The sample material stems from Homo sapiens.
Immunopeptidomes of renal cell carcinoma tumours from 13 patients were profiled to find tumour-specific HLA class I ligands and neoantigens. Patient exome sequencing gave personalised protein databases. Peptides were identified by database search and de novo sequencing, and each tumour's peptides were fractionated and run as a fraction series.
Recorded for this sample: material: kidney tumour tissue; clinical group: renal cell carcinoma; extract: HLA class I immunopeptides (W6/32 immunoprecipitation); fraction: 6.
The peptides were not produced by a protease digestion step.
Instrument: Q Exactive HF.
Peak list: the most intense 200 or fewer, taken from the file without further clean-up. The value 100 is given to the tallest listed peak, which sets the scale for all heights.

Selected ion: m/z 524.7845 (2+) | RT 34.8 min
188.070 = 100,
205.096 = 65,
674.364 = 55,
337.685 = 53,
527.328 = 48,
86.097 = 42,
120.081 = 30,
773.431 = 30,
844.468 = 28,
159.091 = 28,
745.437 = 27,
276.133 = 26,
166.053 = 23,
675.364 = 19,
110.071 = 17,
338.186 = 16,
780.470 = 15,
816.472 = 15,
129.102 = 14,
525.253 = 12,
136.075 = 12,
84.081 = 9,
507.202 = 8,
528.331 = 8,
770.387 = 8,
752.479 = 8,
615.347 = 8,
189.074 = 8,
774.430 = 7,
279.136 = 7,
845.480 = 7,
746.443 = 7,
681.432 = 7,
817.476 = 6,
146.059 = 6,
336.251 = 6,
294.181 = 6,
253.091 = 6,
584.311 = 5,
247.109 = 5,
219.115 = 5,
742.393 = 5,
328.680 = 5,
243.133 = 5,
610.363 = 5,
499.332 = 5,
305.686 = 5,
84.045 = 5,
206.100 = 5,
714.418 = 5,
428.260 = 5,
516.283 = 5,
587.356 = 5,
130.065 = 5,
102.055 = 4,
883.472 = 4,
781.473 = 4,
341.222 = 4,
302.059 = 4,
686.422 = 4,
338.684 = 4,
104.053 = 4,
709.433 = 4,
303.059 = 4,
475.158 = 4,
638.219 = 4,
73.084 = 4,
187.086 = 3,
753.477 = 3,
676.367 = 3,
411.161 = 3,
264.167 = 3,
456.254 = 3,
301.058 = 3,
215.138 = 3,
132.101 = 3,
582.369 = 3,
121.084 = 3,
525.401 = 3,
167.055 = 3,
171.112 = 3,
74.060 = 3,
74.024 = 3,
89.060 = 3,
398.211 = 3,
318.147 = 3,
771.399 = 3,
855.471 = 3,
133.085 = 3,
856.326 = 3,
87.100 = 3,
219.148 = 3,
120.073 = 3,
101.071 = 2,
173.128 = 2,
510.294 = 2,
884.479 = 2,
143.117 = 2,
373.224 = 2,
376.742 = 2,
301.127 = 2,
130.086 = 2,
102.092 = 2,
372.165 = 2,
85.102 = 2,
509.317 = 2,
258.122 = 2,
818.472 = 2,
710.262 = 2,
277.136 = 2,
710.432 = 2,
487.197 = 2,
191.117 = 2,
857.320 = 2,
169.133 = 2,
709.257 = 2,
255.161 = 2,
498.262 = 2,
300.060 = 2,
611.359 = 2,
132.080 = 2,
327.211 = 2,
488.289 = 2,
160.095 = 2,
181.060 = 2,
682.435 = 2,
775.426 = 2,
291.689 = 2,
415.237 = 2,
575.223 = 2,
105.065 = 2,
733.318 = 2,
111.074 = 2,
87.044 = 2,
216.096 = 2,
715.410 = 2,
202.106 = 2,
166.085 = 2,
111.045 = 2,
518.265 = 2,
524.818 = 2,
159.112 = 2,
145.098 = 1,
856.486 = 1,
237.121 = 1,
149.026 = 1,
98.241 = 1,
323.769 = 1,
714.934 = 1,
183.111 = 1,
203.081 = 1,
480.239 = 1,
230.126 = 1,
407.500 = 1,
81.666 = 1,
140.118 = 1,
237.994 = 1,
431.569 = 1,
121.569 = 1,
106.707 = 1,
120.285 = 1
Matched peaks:
| m/z | ion |
|---|---|
| 74.060 | Imm-T |
| 104.053 | Imm-M |
| 159.091 | Imm-W |
| 160.095 | Imm-W isotope |
| 187.086 | y1-H2O |
| 205.096 | y1 |
| 206.100 | y1 isotope |
| 255.161 | b5-H2O++ |
| 258.122 | y2-H2O |
| 264.167 | b5++ |
| 276.133 | y2 |
| 277.136 | y2 isotope |
| 318.147 | int M[+15.9949]VA |
| 327.211 | b3 |
| 328.680 | b6-H2O++ |
| 337.685 | b6++ |
| 338.186 | b6++ isotope |
| 338.684 | b6++ 2nd isotope |
| 428.260 | b4 |
| 499.332 | a5 |
| 509.317 | b5-H2O |
| 527.328 | b5 |
| 528.331 | b5 isotope |
| 610.363 | b6-CH4SO |
| 674.364 | b6 |
| 675.364 | b6 isotope |
| 676.367 | b6 2nd isotope |
| 709.433 | b7-CH4SO |
| 710.432 | b7-CH4SO isotope |
| 745.437 | a7 |
| 746.443 | a7 isotope |
| 773.431 | b7 |
| 774.430 | b7 isotope |
| 780.470 | b8-CH4SO |
| 781.473 | b8-CH4SO isotope |
| 816.472 | a8 |
| 817.476 | a8 isotope |
| 818.472 | a8 2nd isotope |
| 844.468 | b8 |
Sequence: RAVTVM[+15.9949]VAW
Probability: 0.99
Modified residues: oxidation on M6
Chemical formula: C47H77N13O12S
Precursor mass error: +0.9 ppm
Explained intensity: 47%
Cleavages seen: 6 of 8
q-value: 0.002
Precursor neutral mass: 1047.554 Da